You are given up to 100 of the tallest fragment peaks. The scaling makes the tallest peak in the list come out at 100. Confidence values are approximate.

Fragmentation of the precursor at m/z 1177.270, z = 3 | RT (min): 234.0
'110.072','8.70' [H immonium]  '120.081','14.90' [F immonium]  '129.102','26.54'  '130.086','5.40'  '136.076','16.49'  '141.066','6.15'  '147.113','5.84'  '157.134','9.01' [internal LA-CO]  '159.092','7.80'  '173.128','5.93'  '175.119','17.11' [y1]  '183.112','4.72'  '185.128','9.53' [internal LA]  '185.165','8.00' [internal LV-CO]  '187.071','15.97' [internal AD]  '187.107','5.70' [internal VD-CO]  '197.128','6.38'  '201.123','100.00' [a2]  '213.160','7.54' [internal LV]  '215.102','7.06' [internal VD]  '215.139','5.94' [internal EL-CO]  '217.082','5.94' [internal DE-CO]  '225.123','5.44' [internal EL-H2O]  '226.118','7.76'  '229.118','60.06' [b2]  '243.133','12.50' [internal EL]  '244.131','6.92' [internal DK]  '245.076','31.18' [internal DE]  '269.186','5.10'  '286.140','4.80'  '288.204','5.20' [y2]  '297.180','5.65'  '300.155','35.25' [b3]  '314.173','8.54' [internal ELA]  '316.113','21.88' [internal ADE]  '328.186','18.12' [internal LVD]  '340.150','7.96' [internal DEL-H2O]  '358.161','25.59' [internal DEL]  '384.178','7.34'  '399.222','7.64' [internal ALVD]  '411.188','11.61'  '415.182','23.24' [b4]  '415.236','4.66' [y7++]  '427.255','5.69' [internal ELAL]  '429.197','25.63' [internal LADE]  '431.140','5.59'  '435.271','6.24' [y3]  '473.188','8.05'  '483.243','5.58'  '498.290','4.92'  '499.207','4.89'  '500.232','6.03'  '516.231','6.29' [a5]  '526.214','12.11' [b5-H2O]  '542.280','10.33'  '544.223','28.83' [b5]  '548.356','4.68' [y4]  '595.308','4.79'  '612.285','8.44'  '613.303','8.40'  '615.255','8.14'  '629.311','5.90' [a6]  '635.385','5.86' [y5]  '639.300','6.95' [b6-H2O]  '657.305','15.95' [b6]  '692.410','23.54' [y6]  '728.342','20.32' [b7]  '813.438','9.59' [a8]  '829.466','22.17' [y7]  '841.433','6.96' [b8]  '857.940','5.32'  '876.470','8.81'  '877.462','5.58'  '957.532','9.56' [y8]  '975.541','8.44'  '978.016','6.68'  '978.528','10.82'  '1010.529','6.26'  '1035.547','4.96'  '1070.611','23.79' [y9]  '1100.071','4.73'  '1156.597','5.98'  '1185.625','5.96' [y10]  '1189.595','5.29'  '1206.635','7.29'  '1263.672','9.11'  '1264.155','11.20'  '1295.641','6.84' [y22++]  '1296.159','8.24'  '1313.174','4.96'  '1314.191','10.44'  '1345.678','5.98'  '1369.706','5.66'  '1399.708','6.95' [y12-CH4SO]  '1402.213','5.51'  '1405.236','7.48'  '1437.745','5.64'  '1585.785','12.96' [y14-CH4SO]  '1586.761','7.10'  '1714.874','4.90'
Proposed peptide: DLADELALVDVIEDKLKGEMM(ox)DLQHGSLFLR
Conf.: 50%
Competing matches: DLADELALVDVIEDKLKGEM(ox)MDLQHGSLFLR (45%)
Protein match: L-lactate dehydrogenase A chain (LDHA, P00338); Species: Homo sapiens; Measured neutral mass: 3528.788 Da

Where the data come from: The sample originates from Homo sapiens. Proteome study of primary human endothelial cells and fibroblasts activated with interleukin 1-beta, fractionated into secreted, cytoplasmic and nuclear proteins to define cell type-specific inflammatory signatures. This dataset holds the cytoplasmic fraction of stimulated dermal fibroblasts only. Conditions of this sample: material: primary fibroblasts; treatment: interleukin 1-beta; extract: cytoplasmic fraction; method: Q Exactive, data-dependent, label-free. Enzyme: trypsin. Which fragmentation method? HCD.